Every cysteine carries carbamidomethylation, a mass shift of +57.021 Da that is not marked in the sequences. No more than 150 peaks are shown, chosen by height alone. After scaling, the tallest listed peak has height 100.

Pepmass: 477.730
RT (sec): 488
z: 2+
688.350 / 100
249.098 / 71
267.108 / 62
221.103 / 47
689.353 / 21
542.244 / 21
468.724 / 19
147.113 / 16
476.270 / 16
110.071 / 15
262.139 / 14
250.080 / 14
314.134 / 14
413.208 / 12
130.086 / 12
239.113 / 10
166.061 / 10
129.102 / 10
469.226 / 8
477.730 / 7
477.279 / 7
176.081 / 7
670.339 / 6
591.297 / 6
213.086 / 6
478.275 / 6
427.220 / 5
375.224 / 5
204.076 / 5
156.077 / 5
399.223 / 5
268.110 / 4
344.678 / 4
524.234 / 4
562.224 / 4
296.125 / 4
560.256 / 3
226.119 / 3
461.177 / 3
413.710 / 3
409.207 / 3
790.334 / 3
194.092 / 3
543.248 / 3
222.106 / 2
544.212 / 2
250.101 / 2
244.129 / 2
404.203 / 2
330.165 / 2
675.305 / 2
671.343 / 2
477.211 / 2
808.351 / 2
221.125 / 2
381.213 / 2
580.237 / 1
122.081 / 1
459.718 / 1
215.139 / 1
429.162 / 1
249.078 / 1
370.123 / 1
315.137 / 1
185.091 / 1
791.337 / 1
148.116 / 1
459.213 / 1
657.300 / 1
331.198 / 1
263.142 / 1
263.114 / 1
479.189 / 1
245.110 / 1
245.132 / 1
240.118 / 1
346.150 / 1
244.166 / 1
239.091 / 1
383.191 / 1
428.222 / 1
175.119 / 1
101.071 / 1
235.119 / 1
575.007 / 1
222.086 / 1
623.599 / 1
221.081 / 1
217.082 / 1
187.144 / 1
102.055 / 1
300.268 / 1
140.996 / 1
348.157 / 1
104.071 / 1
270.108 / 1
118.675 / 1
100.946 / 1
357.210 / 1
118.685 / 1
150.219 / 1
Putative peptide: EHPDTLDK (very high)
Chemical formula: C40H63N11O16; Calculated monoisotopic mass: 953.4454 Da; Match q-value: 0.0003; Taxon: Marchantia polymorpha
Labelled peaks: y6+ at 688.350, b2-H2O+ at 249.098, b2+ at 267.108, y6+ iso1 at 689.353, internal-PDTLD at 542.244, p-H2O++ at 468.724, y1+ at 147.113, immonium H at 110.071, y2+ at 262.139, internal-PDT at 314.134, y7++ at 413.208, y1-NH3+ at 130.086, a2+ at 239.113, y1-H2O+ at 129.102, p-H2O++ iso1 at 469.226, p++ at 477.730, y6-H2O+ at 670.339, y5+ at 591.297, internal-PD at 213.086, internal-PDTL at 427.220, y3+ at 375.224, b2+ iso1 at 268.110, y6++ at 344.678, b5-H2O+ at 562.224, internal-PDT-H2O at 296.125, b4-H2O+ at 461.177, y7++ iso1 at 413.710, b7-H2O+ at 790.334, internal-PDTLD iso1 at 543.248, b2-H2O+ iso1 at 250.101, y2-H2O+ at 244.129, y7-H2O++ at 404.203, internal-DTL at 330.165, b6-H2O+ at 675.305, y6-H2O+ iso1 at 671.343, b7+ at 808.351, b5+ at 580.237, internal-TL at 215.139, internal-PDT iso1 at 315.137, internal-PD-CO at 185.091, b7-H2O+ iso1 at 791.337, y1+ iso1 at 148.116, y2+ iso1 at 263.142, y2-NH3+ at 245.110, a2+ iso1 at 240.118, b3-H2O+ at 346.150, internal-PDTL iso1 at 428.222, internal-HP at 235.119, internal-DT at 217.082, internal-TL-CO at 187.144, a1+ at 102.055, y3-H2O+ at 357.210

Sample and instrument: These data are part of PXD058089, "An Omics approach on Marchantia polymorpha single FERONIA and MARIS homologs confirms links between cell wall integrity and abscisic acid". Species: Marchantia polymorpha. Experimental condition: run type: fraction series; material: thallus with rhizoids; pooled conditions: Tak-1, Tak-2, Mpfer-1, Mpmri-1; extract: strong cation exchange fractionation; fraction: SCX fraction 6. The digesting enzyme was trypsin. Setup: Q Exactive Plus, HCD.